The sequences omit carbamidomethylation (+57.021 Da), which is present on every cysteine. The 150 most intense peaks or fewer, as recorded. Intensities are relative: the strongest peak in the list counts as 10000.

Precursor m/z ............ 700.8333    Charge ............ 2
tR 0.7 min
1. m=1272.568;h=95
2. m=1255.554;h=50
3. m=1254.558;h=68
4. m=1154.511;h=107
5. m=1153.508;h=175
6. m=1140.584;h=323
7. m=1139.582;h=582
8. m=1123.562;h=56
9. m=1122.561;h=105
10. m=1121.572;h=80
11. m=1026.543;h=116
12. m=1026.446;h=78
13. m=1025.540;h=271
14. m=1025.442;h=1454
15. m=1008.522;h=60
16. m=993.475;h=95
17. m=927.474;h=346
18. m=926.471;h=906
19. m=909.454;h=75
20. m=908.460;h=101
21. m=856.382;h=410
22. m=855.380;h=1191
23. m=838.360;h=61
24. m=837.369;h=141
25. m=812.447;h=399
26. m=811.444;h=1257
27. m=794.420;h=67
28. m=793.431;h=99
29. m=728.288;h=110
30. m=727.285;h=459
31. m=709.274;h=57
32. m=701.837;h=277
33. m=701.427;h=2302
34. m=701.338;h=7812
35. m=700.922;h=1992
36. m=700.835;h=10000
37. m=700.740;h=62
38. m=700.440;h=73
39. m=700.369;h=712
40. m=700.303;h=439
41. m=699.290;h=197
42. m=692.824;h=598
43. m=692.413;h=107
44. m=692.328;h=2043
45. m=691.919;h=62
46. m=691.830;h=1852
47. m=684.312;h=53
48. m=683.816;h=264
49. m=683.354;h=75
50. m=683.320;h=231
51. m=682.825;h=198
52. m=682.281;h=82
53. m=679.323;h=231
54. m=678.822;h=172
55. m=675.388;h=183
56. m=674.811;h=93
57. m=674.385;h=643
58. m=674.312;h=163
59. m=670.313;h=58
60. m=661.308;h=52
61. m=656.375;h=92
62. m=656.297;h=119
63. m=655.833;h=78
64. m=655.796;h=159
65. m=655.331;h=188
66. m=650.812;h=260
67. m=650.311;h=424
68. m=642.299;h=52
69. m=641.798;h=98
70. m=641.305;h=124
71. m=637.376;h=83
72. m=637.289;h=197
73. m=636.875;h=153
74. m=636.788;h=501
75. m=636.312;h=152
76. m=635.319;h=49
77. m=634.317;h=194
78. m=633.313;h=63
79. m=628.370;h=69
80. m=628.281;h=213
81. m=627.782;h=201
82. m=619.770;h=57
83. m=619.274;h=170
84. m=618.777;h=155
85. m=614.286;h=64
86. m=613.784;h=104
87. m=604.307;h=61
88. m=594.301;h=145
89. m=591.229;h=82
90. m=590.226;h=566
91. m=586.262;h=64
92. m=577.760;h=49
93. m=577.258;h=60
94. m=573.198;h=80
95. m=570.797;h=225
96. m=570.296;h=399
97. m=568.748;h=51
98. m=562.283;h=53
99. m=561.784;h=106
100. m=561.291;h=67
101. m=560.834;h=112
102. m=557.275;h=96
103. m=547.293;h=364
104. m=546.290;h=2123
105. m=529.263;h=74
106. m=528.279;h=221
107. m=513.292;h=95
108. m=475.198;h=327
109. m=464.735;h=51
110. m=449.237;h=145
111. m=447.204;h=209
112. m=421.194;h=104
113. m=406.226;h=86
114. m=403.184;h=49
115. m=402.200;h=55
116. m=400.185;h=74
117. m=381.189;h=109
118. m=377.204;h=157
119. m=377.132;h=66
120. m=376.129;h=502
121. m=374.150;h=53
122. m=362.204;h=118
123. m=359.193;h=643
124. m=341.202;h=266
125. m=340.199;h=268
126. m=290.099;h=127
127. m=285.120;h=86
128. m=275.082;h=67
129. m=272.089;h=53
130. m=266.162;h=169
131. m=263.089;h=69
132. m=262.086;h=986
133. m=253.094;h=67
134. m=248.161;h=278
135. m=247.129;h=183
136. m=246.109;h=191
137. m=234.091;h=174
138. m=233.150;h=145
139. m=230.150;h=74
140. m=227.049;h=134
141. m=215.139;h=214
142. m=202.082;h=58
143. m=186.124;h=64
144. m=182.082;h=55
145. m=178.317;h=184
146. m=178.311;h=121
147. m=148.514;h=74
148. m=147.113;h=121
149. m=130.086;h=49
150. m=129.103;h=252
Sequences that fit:
  TCNVDHKPSNTK 0.99
PTMs: only the fixed ones
Chemical formula: C56H93N19O21S
Precursor mass error: +0.5 ppm
Matched intensity: 73%
Neutral mass: 1399.652 Da
Explained peaks: 147.113 is y1, 248.161 is y2, 362.204 is y3, 449.237 is y4, 546.290 is y5, 674.385 is y6, 811.444 is y7, 406.226 is y7++, 926.471 is y8, 1025.540 is y9, 1139.582 is y10, 570.296 is y10++, 650.311 is y11++, 262.086 is b2, 376.129 is b3, 475.198 is b4, 590.226 is b5, 727.285 is b6, 855.380 is b7, 1153.508 is b10, 577.258 is b10++, 1254.558 is b11, 627.782 is b11++, 129.103 is y1-H2O, 130.086 is y1-NH3, 230.150 is y2-H2O, 528.279 is y5-H2O, 529.263 is y5-NH3, 656.375 is y6-H2O, 793.431 is y7-H2O, 794.420 is y7-NH3, 908.460 is y8-H2O, 1008.522 is y9-NH3, 1121.572 is y10-H2O, 1122.561 is y10-NH3, 561.291 is y10-H2O++, 561.784 is y10-NH3++, 641.305 is y11-H2O++, 641.798 is y11-NH3++, 573.198 is b5-NH3, 709.274 is b6-H2O, 837.369 is b7-H2O, 838.360 is b7-NH3, 568.748 is b10-NH3++, 618.777 is b11-H2O++, 619.274 is b11-NH3++, 234.091 is a2, 447.204 is a4, 699.290 is a6, 691.830 is p-H2O++, 692.328 is p-NH3++, 700.835 is p++, 202.082 is SN internal, 253.094 is DH internal, 266.162 is HK internal, 275.082 is CN internal, 374.150 is CNV internal, 381.189 is DHK internal, 400.185 is PSNT internal, 263.089 is b2 isotope, 377.132 is b3 isotope, 547.293 is y5 isotope, 562.283 is y10-NH3++ isotope, 570.797 is y10++ isotope, 577.760 is b10++ isotope, 591.229 is b5 isotope, 619.770 is b11-NH3++ isotope, 628.281 is b11++ isotope, 642.299 is y11-NH3++ isotope, 650.812 is y11++ isotope, 675.388 is y6 isotope, 692.824 is p-NH3++ isotope, 701.338 is p++ isotope, 701.837 is p++ 2nd isotope, 728.288 is b6 isotope, 812.447 is y7 isotope, 856.382 is b7 isotope, 927.474 is y8 isotope, 1026.543 is y9 isotope, 1123.562 is y10-NH3 isotope, 1140.584 is y10 isotope, 1154.511 is b10 isotope, 1255.554 is b11 isotope

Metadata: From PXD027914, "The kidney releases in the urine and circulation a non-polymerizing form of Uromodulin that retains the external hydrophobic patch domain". Species of origin: Homo sapiens. The sample: method: Orbitrap Fusion Lumos, chymotrypsin digest, EThcD. The digest was prepared with chymotrypsin. Dissociation method: HCD.